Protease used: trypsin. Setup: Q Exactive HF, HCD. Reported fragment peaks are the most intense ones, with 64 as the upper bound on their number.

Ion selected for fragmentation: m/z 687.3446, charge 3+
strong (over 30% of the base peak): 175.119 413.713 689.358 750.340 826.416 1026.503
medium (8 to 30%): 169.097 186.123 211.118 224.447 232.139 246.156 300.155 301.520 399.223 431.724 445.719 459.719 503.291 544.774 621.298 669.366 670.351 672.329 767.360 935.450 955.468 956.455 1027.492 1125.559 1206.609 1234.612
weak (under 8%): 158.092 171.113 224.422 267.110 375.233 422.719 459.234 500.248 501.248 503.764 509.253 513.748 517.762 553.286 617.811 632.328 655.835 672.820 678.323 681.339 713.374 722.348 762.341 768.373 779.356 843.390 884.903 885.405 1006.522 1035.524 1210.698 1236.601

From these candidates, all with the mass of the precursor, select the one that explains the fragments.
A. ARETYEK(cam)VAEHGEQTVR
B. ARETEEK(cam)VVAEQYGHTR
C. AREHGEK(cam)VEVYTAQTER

Best fit: A
How many b and y ions does each candidate match? 21 for A, 1 for B and 1 for C.

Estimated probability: 90%
Peak annotations: [(175.12, "y1"), (375.23, "y3"), (503.29, "y4"), (632.33, "y5"), (689.36, "y6"), (826.42, "y7"), (413.71, "y7++"), (955.47, "y8"), (1026.50, "y9"), (513.75, "y9++"), (1125.56, "y10"), (655.84, "y11++"), (621.30, "b5"), (750.34, "b6"), (935.45, "b7"), (517.76, "b8++"), (553.29, "b9++"), (1234.61, "b10"), (617.81, "b10++"), (779.36, "b13++"), (843.39, "b14++"), (158.09, "y1-NH3"), (672.33, "y6-NH3"), (211.12, "b2-NH3"), (459.23, "b7-H2O++"), (459.72, "b7-NH3++"), (509.25, "b8-NH3++"), (544.77, "b9-NH3++"), (884.90, "b15-H2O++"), (885.41, "b15-NH3++"), (722.35, "a6"), (1206.61, "a10"), (681.34, "prec-H2O+++"), (171.11, "VA internal"), (267.11, "EH internal"), (300.16, "VAE internal")]